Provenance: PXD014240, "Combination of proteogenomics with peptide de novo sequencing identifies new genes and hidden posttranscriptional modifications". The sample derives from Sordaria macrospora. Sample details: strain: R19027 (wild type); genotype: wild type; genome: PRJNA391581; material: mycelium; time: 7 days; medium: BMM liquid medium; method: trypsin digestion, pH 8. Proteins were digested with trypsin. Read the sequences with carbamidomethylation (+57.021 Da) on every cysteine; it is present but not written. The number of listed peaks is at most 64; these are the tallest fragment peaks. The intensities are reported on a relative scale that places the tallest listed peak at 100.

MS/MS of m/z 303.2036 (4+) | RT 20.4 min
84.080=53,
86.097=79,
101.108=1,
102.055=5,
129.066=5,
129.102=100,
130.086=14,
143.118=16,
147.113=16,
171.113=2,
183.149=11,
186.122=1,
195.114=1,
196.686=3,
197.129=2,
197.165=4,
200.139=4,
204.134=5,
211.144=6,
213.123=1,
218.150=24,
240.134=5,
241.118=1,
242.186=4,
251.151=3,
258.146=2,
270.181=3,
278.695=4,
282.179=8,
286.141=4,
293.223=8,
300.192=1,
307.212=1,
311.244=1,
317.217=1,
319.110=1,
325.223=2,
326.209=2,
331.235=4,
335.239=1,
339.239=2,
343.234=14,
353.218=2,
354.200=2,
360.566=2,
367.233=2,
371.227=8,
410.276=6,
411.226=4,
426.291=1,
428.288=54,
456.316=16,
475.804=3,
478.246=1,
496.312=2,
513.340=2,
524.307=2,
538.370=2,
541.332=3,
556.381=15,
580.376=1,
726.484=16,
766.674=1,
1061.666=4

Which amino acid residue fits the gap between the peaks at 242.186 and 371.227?
The separation is 129.041, consistent with glutamate (E) at residue mass 129.043.

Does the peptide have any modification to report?
Nope.

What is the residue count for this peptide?
It contains 11 residues.

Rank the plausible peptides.
LKELGIKPIAK, 0.99

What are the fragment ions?
Imm-K-NH3 = 84.080 | Imm-L/I = 86.097 | Imm-K = 101.108 | Imm-E = 102.055 | y(1)-H2O = 129.102 | y(1)-NH3 = 130.086 | internal-LG-CO = 143.118 | y(1) = 147.113 | internal-LG = 171.113 | internal-PI-CO = 183.149 | y(2)-H2O = 200.139 | internal-PI = 211.144 | y(2) = 218.150 | internal-KE-H2O = 240.134 | b(2) = 242.186 | internal-KE = 258.146 | y(5)-NH3++ = 270.181 | y(5)++ = 278.695 | internal-PIA = 282.179 | y(3) = 331.235 | y(6)++ = 335.239 | internal-IKP = 339.239 | a(3) = 343.234 | b(3)-H2O = 353.218 | b(3)-NH3 = 354.200 | b(3) = 371.227 | y(4)-H2O = 410.276 | y(4) = 428.288 | y(9)-H2O++ = 475.804 | a(5) = 513.340 | b(5)-NH3 = 524.307 | b(5) = 541.332 | y(5) = 556.381 | y(7) = 726.484